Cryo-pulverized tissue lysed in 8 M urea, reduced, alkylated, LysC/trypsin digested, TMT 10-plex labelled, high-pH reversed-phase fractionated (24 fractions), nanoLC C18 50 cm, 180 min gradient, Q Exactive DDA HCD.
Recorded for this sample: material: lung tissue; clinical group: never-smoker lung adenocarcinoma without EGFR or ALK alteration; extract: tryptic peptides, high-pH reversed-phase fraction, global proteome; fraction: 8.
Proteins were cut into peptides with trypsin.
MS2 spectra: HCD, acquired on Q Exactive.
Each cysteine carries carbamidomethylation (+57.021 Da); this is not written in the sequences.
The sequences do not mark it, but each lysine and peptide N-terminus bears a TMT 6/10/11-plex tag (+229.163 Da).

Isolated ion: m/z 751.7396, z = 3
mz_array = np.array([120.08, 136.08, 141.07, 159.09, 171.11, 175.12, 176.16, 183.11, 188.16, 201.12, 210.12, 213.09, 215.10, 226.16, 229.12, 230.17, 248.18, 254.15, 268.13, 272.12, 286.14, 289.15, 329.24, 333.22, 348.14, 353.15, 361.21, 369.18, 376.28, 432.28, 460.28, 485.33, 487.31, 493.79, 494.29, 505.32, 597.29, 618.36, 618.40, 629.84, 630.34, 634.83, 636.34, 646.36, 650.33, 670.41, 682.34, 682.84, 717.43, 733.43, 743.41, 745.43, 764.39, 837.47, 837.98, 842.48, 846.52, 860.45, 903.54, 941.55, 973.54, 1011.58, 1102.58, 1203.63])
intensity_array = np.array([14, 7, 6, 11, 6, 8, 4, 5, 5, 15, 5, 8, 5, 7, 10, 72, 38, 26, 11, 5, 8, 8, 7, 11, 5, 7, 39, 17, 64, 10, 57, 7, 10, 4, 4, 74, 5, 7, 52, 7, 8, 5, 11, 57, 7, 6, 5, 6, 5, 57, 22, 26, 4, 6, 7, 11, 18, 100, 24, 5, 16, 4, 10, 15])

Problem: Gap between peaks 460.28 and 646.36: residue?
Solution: The gap comes to 186.08. The residue that fits is tryptophan (W), residue mass 186.08.

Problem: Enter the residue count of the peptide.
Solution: The peptide has 15 residues.

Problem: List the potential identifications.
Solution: MVWVDLEM[+15.9949]TGLDIEK
Posterior probability: 90%

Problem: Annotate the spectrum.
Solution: 860.45 [b(5)] | 505.32 [y(2)] | 230.17 [cleaved tag] | 376.28 [y(1)] | 646.36 [b(3)] | 733.43 [y(4)] | 460.28 [b(2)] | 618.40 [y(3)] | 361.21 [b(1)] | 745.43 [b(4)] | 903.54 [y(6)] | 846.52 [y(5)] | 973.54 [b(6)] | 201.12 [internal-DL-CO] | 333.22 [a(1)] | 159.09 [Imm-W] | 432.28 [a(2)] | 1102.58 [b(7)] | 487.31 [y(2)-H2O] | 229.12 [internal-DL] | 286.14 [internal-GLD] | 618.36 [a(3)] | 171.11 [internal-GL] | 215.10 [internal-VD] | 717.43 [a(4)] | 494.29 [y(7)-H2O(2+) isotope] | 493.79 [y(7)-H2O(2+)]

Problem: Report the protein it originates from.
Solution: Oligoribonuclease, mitochondrial (REXO2, Q9Y3B8), residues 43 to 57.

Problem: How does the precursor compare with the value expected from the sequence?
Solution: m/z (calc) = 751.7352; error = +5.8 ppm.

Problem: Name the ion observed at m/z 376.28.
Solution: What appears at m/z 376.28 is y(1), namely the last residue (K), charge 1+.

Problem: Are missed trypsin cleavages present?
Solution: Zero missed sites.